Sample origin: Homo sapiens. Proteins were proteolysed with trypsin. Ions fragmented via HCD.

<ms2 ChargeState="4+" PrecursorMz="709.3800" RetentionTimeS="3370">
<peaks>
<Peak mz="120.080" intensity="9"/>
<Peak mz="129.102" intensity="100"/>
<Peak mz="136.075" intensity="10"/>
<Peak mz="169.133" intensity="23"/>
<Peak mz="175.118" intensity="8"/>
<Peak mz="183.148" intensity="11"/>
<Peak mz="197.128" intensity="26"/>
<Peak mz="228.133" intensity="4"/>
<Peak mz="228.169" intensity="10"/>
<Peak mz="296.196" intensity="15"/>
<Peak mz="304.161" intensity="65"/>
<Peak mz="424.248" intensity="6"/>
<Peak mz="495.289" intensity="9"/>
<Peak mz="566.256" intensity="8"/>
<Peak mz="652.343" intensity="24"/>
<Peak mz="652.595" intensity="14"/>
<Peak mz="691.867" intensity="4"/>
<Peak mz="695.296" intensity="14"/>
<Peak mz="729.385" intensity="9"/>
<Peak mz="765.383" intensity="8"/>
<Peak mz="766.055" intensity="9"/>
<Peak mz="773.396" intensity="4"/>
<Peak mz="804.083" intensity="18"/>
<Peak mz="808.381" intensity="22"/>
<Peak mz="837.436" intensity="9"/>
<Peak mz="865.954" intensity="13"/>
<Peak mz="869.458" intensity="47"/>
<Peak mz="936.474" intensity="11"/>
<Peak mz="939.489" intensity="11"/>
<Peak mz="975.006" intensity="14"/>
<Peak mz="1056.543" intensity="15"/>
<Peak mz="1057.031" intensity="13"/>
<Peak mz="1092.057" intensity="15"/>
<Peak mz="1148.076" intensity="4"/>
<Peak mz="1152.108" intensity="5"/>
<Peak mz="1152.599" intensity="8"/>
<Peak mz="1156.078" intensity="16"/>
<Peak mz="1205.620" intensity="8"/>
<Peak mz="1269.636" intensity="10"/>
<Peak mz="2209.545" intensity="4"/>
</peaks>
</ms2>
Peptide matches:
1. KVPVVQAYAFGKYLGYLKIEFDER picked at isotope +1 0.80
2. KVPVVQ[Deamidated]AYAFGKYLGYLKIEFDER 0.10
Protein match: 5'-nucleotidase (NT5E, P21589)
Residues: 274-297
Organism: Homo sapiens
Measured neutral mass: 2833.491 Da (M+1 peak)
Marked peaks under the best match: y1 (175.118) | y2 (304.161) | y4 (566.256) | y5 (695.296) | y6 (808.381) | y7 (936.474) | y10 (1269.636) | y11++ (691.867) | y12++ (773.396) | y13++ (837.436) | y14++ (865.954) | y15++ (939.489) | y16++ (975.006) | y17++ (1056.543) | y18++ (1092.057) | y19++ (1156.078) | y20++ (1205.620) | y20+++ (804.083) | y22+++ (869.458) | y22++++ (652.343) | b2 (228.169) | int(VP-CO) (169.133) | int(VP) (197.128) | int(VQ) (228.133) | int(VPV) (296.196) | int(PVVQA) (495.289) | imm. F (120.080) | imm. Y (136.075) | y22++++ 13C (652.595)